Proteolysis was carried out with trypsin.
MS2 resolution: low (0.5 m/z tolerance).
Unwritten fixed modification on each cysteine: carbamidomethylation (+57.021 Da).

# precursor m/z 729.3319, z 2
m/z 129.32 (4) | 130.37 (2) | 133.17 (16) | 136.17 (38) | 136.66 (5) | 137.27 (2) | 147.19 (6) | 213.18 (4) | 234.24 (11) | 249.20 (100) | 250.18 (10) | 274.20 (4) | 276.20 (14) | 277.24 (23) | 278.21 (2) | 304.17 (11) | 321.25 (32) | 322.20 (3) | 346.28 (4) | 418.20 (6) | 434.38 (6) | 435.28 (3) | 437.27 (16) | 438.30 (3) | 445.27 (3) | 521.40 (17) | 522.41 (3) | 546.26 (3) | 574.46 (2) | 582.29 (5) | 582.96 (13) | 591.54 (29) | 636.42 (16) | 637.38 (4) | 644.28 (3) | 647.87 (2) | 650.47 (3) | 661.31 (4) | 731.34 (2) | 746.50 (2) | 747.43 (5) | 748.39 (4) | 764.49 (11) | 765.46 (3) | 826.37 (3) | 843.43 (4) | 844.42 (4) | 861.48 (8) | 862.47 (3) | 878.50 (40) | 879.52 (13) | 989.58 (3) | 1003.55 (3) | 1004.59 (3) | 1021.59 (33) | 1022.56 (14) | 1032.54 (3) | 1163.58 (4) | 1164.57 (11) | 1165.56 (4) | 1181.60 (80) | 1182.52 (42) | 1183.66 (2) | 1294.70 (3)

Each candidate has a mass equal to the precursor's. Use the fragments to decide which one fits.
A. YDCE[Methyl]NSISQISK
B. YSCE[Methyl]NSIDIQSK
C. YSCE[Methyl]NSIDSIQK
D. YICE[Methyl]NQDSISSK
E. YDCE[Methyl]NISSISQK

It is D, YICE[Methyl]NQDSISSK.

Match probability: 90%
Peaks accounted for:
* 147.19 = y1
* 234.24 = y2
* 321.25 = y3
* 434.38 = y4
* 521.40 = y5
* 636.42 = y6
* 764.49 = y7
* 878.50 = y8
* 1021.59 = y9
* 1181.60 = y10
* 591.54 = y10 2+
* 647.87 = y11 2+
* 277.24 = b2
* 437.27 = b3
* 304.17 = y3-NH3
* 746.50 = y7-H2O
* 747.43 = y7-NH3
* 861.48 = y8-NH3
* 1003.55 = y9-H2O
* 1004.59 = y9-NH3
* 1163.58 = y10-H2O
* 1164.57 = y10-NH3
* 249.20 = a2
* 438.30 = b3 isotope
* 522.41 = y5 isotope
* 637.38 = y6 isotope
* 765.46 = y7 isotope
* 862.47 = y8-NH3 isotope
* 879.52 = y8 isotope
* 1022.56 = y9 isotope
* 1165.56 = y10-NH3 isotope
* 1182.52 = y10 isotope